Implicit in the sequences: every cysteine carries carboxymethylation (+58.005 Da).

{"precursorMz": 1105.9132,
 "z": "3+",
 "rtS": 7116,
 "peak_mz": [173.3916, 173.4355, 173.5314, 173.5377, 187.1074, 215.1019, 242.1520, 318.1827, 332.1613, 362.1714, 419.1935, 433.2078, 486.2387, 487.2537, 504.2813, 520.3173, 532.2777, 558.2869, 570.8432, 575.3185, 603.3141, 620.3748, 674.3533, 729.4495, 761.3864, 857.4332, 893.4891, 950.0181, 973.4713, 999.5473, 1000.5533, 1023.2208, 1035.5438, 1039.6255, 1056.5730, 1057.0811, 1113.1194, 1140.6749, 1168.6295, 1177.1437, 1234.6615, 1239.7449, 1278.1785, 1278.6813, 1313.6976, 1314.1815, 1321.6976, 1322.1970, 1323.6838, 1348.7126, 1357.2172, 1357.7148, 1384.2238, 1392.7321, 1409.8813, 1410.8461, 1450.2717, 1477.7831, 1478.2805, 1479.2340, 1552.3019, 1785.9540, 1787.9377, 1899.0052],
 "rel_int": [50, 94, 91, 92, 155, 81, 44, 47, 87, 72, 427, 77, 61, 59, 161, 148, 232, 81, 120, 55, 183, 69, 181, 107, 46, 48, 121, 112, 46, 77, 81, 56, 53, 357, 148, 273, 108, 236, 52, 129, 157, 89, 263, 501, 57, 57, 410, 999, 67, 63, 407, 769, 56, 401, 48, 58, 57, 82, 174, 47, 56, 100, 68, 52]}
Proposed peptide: DVFGLAASSDQLNVISCQGLVTPGRP(ox)GISLVK (0.65)
Fragment assignments: y7 (729.4495), y10 (1039.6255), y10^2 (520.3173), y11 (1140.6749), y11^2 (570.8432), y12 (1239.7449), y12^2 (620.3748), y17 (1785.9540), y17^2 (893.4891), y18^2 (950.0181), y19^2 (999.5473), y20^2 (1056.5730), y21^2 (1113.1194), y22^2 (1177.1437), y23^2 (1234.6615), y24^2 (1278.1785), y25^2 (1321.6976), y26^2 (1357.2172), y27^2 (1392.7321), y29^2 (1477.7831), b2 (215.1019), b3 (362.1714), b4 (419.1935), b5 (532.2777), b6 (603.3141), b7 (674.3533), b8 (761.3864), b29^2 (1479.2340), y22-17^2 (1168.6295), y26-17^2 (1348.7126), y27-17^2 (1384.2238), a2 (187.1074), a5 (504.2813), a6 (575.3185), QL internal (242.1520), FGL internal (318.1827), y20^2 13C (1057.0811), y24^2 13C (1278.6813), y25^2 13C (1322.1970), y26^2 13C (1357.7148), y29^2 13C (1478.2805)

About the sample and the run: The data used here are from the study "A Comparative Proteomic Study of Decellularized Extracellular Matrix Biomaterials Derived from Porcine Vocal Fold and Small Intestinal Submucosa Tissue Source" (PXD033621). The sample material stems from Sus scrofa. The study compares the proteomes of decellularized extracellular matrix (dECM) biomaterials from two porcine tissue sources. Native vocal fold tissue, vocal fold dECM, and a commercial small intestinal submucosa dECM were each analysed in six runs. The sample: material: small intestinal submucosa; treatment: decellularized (commercial). Digestion was done with trypsin. Measurements were performed with Orbitrap Fusion as the instrument.